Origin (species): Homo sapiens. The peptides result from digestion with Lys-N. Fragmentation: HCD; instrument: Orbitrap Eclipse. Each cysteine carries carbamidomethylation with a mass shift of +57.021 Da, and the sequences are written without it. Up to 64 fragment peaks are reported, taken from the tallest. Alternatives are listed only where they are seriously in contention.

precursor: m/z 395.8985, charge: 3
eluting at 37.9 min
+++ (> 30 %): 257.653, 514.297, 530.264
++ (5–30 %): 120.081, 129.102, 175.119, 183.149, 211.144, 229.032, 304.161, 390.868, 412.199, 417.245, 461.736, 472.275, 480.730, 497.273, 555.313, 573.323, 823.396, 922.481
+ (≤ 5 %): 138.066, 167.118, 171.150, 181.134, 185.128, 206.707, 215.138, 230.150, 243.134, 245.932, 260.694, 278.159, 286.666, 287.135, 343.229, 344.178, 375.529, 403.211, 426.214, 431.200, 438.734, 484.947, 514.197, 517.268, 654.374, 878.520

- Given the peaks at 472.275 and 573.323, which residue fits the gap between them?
  The gap is 101.048, which matches threonine (T), residue mass 101.048.

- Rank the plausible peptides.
  KTLETVPLER (99%)

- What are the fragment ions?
  y_4 = 514.297, y_4²⁺ = 257.653, b_5-H2O = 555.313, y_3 = 417.245, b_5 = 573.323, y_1 = 175.119, internal PL-CO = 183.149, y_2 = 304.161, y_4-NH3 = 497.273, b_4 = 472.275, internal PL = 211.144, internal TLE = 344.178, b_2 = 230.150, internal LE = 243.134, b_5-H2O²⁺ = 278.159, internal TL = 215.138, b_6-H2O = 654.374, y_2-NH3 = 287.135

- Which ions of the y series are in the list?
  y1, y2, y3 and y4.

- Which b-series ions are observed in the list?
  b2, b4 and b5.

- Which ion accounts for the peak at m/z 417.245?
  m/z 417.245 is y_3: the last 3 residues (LER), charge 1+.